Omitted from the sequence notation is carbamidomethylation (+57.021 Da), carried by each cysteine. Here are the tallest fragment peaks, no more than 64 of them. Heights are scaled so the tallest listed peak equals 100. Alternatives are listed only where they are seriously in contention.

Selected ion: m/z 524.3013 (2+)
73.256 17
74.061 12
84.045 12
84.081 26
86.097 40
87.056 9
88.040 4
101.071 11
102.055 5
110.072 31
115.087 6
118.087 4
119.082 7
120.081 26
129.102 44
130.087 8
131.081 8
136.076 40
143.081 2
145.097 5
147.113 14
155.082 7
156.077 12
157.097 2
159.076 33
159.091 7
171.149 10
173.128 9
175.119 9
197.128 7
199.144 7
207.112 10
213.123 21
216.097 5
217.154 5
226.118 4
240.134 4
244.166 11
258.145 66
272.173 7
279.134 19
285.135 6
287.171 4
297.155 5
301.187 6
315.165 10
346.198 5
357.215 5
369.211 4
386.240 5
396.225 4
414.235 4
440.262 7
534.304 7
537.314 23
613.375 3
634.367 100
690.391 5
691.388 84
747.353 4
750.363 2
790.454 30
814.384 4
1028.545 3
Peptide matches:
1. SAVVGPPPAPR (99%)
PTMs: none
Formula: C47H78N14O13
Intensity explained: 51%
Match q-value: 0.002
Protein: Gamma-glutamyltransferase (NEMVEDRAFT_v1g100407, A7S179)
Organism: Nematostella vectensis
Precursor neutral mass: 1046.588 Da
Residues whose order the peaks leave open: S1-A2, P8-A9
Fragment matches: internal-VG-CO = 129.102; a2 = 131.081; internal-GP = 155.082; internal-VG = 157.097; b2 = 159.076; internal-VV-CO = 171.149; y1 = 175.119; internal-VV = 199.144; b3-H2O = 240.134; b3 = 258.145; y2 = 272.173; y7 2+ = 346.198; b4 = 357.215; a5 = 386.240; b5-H2O = 396.225; b5 = 414.235; y4 = 440.262; y5 = 537.314; y6 = 634.367; y7 = 691.388; y8 = 790.454

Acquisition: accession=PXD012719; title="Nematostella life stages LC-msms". The material is from Nematostella vectensis. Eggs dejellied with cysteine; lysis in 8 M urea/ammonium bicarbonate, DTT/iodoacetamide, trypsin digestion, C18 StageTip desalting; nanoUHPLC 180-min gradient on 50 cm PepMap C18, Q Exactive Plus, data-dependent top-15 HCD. Digestion of the proteins employed trypsin. These are deconvoluted peaks, so an ion of higher charge, the precursor included, can appear at its 1+ m/z.